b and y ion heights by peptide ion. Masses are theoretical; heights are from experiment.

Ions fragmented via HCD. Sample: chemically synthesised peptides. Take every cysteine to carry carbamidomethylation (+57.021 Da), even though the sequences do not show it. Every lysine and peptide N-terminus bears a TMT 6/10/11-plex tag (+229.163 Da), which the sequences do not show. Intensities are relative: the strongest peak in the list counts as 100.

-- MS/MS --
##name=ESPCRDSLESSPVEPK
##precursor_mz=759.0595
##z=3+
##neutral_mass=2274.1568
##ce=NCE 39
m/e	height	Ion
237.168	3	y2++
359.213	15	b1
376.276	22	y1
399.750	3	y5++
430.218	4	b5++
446.245	11	b2
473.328	100	y2
487.732	13	b6++
531.248	5	b7++
587.790	3	b8++
602.371	14	y3
652.311	22	b9++
695.827	12	b10++
701.440	7	y4
703.328	6	b4
739.343	17	b11++
787.870	5	b12++
798.492	18	y5
837.404	9	b13++
885.524	3	y6
901.925	16	b14++
915.467	3	y14++
958.983	5	y15++
972.556	5	y7
1477.679	3	b11

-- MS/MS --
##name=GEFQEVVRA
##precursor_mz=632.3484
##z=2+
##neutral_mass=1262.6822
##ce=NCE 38
m/e	height	Ion
246.156	11	y2
287.192	12	b1
345.224	7	y3
416.234	37	b2
444.293	31	y4
563.303	29	b3
573.336	7	y5
587.825	33	b8++
691.361	42	b4
701.394	8	y6
820.404	100	b5
848.462	23	y7
919.472	44	b6
977.505	6	y8
1018.541	14	b7

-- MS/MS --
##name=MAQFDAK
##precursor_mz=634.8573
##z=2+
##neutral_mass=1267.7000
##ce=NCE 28
m/e	height	Ion
361.211	40	b1
376.276	13	y1
432.248	23	b2
447.313	100	y2
560.306	19	b3
562.340	13	y3
707.375	6	b4
709.408	14	y4
822.402	43	b5
837.467	8	y5
908.504	16	y6

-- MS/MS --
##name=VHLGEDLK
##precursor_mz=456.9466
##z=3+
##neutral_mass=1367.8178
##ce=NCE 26
m/e	height	Ion
233.652	20	b2++
245.184	3	y2++
290.194	18	b3++
318.705	37	b4++
329.239	8	b1
367.218	1	y4++
376.276	67	y1
383.226	44	b5++
395.729	1	y5++
440.740	100	b6++
452.271	13	y6++
466.298	97	b2
489.360	41	y2
497.282	11	b7++
520.801	1	y7++
579.382	8	b3
604.387	45	y3
636.403	5	b4
733.429	18	y4
765.446	3	b5
790.451	45	y5
880.473	5	b6
903.535	2	y6

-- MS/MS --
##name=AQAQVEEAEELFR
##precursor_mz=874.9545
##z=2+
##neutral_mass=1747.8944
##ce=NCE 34
m/e	height	Ion
175.119	100	y1
301.207	87	b1
322.187	15	y2
429.266	93	b2
435.271	48	y3
500.303	46	b3
564.314	45	y4
628.362	81	b4
693.357	8	y5
727.430	58	b5
764.394	56	y6
856.473	57	b6
893.436	36	y7
985.515	49	b7
1022.479	33	y8
1056.552	23	b8
1121.547	34	y9
1185.595	33	b9
1249.606	25	y10
1314.637	45	b10
1320.643	47	y11
1427.722	14	b11
1448.702	35	y12

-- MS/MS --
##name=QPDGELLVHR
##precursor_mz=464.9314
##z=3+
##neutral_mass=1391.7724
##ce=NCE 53
m/e	height	Ion
156.593	4	y2++
175.119	65	y1
312.178	21	y2
358.229	100	b1
411.246	20	y3
412.243	4	y7++
455.282	1	b2
524.330	12	y4
570.308	19	b3
627.330	9	b4
637.414	2	y5
756.373	6	b5

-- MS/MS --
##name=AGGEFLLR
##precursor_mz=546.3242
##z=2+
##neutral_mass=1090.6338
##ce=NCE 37
m/e	height	Ion
175.119	89	y1
288.203	6	y2
301.207	13	b1
358.229	4	b2
401.287	3	y3
415.250	6	b3
544.293	63	b4
548.355	26	y4
677.398	1	y5
691.361	100	b5
734.420	4	y6
791.441	22	y7
804.445	68	b6
917.529	21	b7

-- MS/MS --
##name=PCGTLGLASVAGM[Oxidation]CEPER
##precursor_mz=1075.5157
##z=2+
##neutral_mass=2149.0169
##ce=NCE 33
m/e	height	Ion
175.119	71	y1
327.223	5	b1
401.214	100	y3
487.254	37	b2
530.257	18	y4
544.275	23	b3
645.323	57	b4
690.288	12	y5
758.407	53	b5
815.428	36	b6
837.323	6	y6
928.512	50	b7
965.382	8	y8
999.549	58	b8
1086.582	24	b9
1185.650	24	b10
1222.519	7	y11
1256.687	21	b11
1313.708	12	b12
1392.625	12	y13

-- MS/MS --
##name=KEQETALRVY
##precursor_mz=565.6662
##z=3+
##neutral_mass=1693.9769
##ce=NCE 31
m/e	height	Ion
182.081	21	y1
281.150	11	y2
294.218	11	b1++
358.739	37	b2++
422.768	21	b3++
487.290	42	b4++
537.813	32	b5++
550.335	11	y4
573.332	100	b6++
621.372	16	y5
629.874	47	b7++
722.420	32	y6
851.462	21	y7
979.521	21	y8
1108.563	16	y9

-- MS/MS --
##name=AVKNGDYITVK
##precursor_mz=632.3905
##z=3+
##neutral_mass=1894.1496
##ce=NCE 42
m/e	height	Ion
301.207	24	b1
376.276	46	y1
379.270	4	b3++
400.276	12	b2
436.292	4	b4++
464.803	3	b5++
475.344	19	y2
522.316	100	b6++
576.392	35	y3
603.848	25	b7++
660.390	10	b8++
689.476	9	y4
710.914	8	b9++
748.448	4	y9++
757.534	2	b3
760.448	2	b10++
797.982	3	y10++
852.539	18	y5
967.566	2	y6
1024.588	4	y7
1043.625	7	b6
1138.631	2	y8
1206.688	2	b7
1319.772	2	b8